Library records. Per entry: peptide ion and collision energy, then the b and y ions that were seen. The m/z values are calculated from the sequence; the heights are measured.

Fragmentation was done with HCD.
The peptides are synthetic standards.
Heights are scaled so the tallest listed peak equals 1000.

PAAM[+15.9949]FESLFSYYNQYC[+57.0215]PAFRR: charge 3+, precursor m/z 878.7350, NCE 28
1124.518,1000 "y17^2"
986.462,876 "y15^2"
1050.983,729 "y16^2"
169.097,657 "b2"
1233.554,555 "y19^2"
886.404,495 "y13^2"
240.134,471 "b3"
387.170,412 "b4"
1198.035,367 "y18^2"
942.946,297 "y14^2"
812.870,241 "y12^2"
534.238,199 "b5"
175.119,177 "y1"
1269.073,165 "y20^2"
663.281,98 "b6"
687.822,76 "y10^2"
403.708,47 "y6^2"
485.240,47 "y7^2"

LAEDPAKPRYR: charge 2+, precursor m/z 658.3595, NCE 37
444.264,1000 "y7^2"
185.128,62 "b2"
591.336,60 "y4"
887.521,52 "y7"
175.119,44 "y1"
501.778,38 "y8^2"
360.219,21 "y5^2"
601.817,20 "y10^2"
429.198,16 "b4"
338.182,14 "y2"
790.468,14 "y6"
566.299,13 "y9^2"
719.431,12 "y5"
395.738,11 "y6^2"
314.171,9 "b3"
1131.591,5 "y9"
978.537,5 "b9"
597.288,4 "b6"
1002.548,4 "y8"
526.251,4 "b5"
1141.600,4 "b10"
1202.628,3 "y10"

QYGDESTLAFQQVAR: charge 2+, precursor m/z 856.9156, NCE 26
819.447,1000 "y7"
748.410,716 "y6"
932.531,439 "y8"
1120.611,429 "y10"
1033.579,327 "y9"
601.342,313 "y5"
1421.702,309 "y13"
1249.654,201 "y11"
473.283,183 "y4"
345.224,164 "y3"
246.156,157 "y2"
292.129,144 "b2"
175.119,111 "y1"
593.220,70 "b5"
1364.680,58 "y12"
464.178,33 "b4"
349.151,30 "b3"
792.886,26 "y14^2"

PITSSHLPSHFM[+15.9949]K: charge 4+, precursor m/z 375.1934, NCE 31
762.360,1000 "y6"
381.684,853 "y6^2"
441.217,661 "y3"
147.113,486 "y1"
211.144,478 "b2"
312.161,432 "b6^2"
644.311,376 "y11^2"
294.148,335 "y2"
623.315,296 "b6"
593.787,272 "y10^2"
665.308,260 "y5"
429.877,228 "y11^3"
578.276,228 "y4"
550.271,216 "y9^2"
506.755,196 "y8^2"
438.226,189 "y7^2"
367.183,153 "y9^3"
486.256,145 "b5"
368.703,141 "b7^2"
875.444,127 "y7"
399.224,113 "b4"
289.641,110 "y4^2"
312.192,108 "b3"
736.399,91 "b7"
396.194,90 "y10^3"
460.745,87 "b9^2"
529.275,76 "b10^2"
221.112,56 "y3^2"
353.186,51 "b10^3"
333.157,46 "y5^2"

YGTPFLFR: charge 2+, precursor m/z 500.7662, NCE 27
679.393,1000 "y5"
340.200,522 "y5^2"
221.092,295 "b2"
582.340,198 "y4"
322.140,194 "b3"
837.462,189 "y7"
390.724,146 "y6^2"
435.271,128 "y3"
780.440,88 "y6"
322.187,60 "y2"
175.119,33 "y1"
291.674,13 "y4^2"

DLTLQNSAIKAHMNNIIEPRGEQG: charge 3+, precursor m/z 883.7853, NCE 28
330.166,1000 "b3"
885.442,736 "y8"
643.316,708 "y6"
229.118,503 "b2"
1040.024,440 "y19^2"
1104.053,365 "y20^2"
772.358,344 "y7"
847.426,275 "y15^2"
983.002,237 "y18^2"
939.486,214 "y17^2"
939.499,214 "b17^2"
826.415,193 "b15^2"
769.393,179 "b14^2"
998.527,151 "y9"
443.250,150 "b4"
1112.569,144 "y10"
712.372,141 "b13^2"
1226.612,133 "y11"
882.957,131 "b16^2"
1211.119,129 "y22^2"
1160.595,117 "y21^2"
903.968,112 "y16^2"
646.852,97 "b12^2"
783.378,95 "y14^2"
747.860,91 "y13^2"
1357.653,75 "y12"
843.421,41 "b8"
1004.020,38 "b18^2"
685.352,29 "b6"
679.330,25 "y12^2"
204.098,23 "y2"